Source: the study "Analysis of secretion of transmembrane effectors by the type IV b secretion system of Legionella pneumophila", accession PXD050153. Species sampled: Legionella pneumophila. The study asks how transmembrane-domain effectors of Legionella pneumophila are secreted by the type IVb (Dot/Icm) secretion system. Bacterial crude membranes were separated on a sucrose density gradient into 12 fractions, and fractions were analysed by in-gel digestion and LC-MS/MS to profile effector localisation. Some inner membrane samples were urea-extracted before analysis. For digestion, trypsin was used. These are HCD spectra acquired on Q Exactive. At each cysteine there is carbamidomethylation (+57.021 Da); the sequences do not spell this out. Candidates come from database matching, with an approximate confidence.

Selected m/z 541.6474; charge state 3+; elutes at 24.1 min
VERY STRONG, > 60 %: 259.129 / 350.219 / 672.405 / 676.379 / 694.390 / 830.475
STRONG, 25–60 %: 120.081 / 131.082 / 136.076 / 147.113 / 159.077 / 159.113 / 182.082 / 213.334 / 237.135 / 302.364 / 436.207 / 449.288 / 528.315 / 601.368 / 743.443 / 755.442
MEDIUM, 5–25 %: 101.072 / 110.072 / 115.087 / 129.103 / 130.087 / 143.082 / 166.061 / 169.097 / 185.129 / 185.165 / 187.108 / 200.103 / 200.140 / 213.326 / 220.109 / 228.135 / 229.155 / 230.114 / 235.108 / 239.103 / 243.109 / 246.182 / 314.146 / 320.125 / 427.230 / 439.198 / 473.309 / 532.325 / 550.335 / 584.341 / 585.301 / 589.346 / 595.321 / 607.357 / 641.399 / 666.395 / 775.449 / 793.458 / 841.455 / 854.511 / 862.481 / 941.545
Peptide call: VHIVTGSVSAAQNIVK
Est. probability: 0.99
Precursor mass error: +3.2 ppm | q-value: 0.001 | From protein: Cell division protein FtsA (ftsA, A0AAN5P865) | Location: 158-173 | Taxon: Legionella pneumophila
Fragment annotation: 147.113 -> y1 | 246.182 -> y2 | 473.309 -> y4 | 601.368 -> y5 | 672.405 -> y6 | 743.443 -> y7 | 830.475 -> y8 | 237.135 -> b2 | 350.219 -> b3 | 449.288 -> b4 | 550.335 -> b5 | 607.357 -> b6 | 694.390 -> b7 | 793.458 -> b8 | 129.103 -> y1-H2O | 130.087 -> y1-NH3 | 229.155 -> y2-NH3 | 584.341 -> y5-NH3 | 532.325 -> b5-H2O | 589.346 -> b6-H2O | 676.379 -> b7-H2O | 775.449 -> b8-H2O | 862.481 -> b9-H2O | 666.395 -> a7 | 115.087 -> internal-AA-CO | 131.082 -> internal-TG-CO | 143.082 -> internal-AA | 159.077 -> internal-TG | 159.113 -> internal-SV-CO | 169.097 -> internal-SV-H2O | 187.108 -> internal-SV | 200.103 -> internal-AQ | 200.140 -> internal-NI-CO | 228.135 -> internal-NI | 230.114 -> internal-SAA | 243.109 -> internal-QN | 314.146 -> internal-AQN | 427.230 -> internal-AQNI | 101.072 -> immonium Q | 110.072 -> immonium H